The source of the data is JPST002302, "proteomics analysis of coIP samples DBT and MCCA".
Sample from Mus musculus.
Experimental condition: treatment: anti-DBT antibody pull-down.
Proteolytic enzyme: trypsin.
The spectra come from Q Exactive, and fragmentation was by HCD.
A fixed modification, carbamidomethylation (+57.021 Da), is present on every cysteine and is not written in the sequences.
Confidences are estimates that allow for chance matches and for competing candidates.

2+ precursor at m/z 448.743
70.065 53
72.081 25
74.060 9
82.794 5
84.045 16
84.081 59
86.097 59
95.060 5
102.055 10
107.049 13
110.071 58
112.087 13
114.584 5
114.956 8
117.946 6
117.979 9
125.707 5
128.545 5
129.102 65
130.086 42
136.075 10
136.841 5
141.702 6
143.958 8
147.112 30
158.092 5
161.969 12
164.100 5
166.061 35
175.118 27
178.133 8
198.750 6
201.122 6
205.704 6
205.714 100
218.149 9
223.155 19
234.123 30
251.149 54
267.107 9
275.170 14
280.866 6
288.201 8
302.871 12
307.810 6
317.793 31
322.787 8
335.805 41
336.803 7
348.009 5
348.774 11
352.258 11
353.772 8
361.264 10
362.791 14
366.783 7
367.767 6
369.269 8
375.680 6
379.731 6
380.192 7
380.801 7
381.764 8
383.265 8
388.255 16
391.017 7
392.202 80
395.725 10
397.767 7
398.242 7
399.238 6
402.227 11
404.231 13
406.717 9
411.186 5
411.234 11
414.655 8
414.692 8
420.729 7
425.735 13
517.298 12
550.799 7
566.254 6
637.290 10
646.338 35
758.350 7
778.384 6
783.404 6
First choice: LHQ[Deamidated]ELGAK
Conf.: 0.99
Modified residues: deamidation on Q3; Elemental formula: C39H65N11O13; Share of listed intensity explained: 42%; Bonds covered: 7 of 7; Source protein: Glycogen debranching enzyme (Agl, F8VPN4)
Peak identities: 84.045 -> imm. E-H2O | 84.081 -> imm. K-NH3 | 86.097 -> imm. L/I | 102.055 -> imm. E | 110.071 -> imm. H | 129.102 -> y1-H2O+ | 130.086 -> y1-NH3+ | 147.112 -> y1+ | 201.122 -> y2-NH3+ | 218.149 -> y2+ | 223.155 -> a2+ | 251.149 -> b2+ | 275.170 -> y3+ | 380.192 -> b3+ | 388.255 -> y4+ | 392.202 -> y7++ | 517.298 -> y5+ | 646.338 -> y6+ | 783.404 -> y7+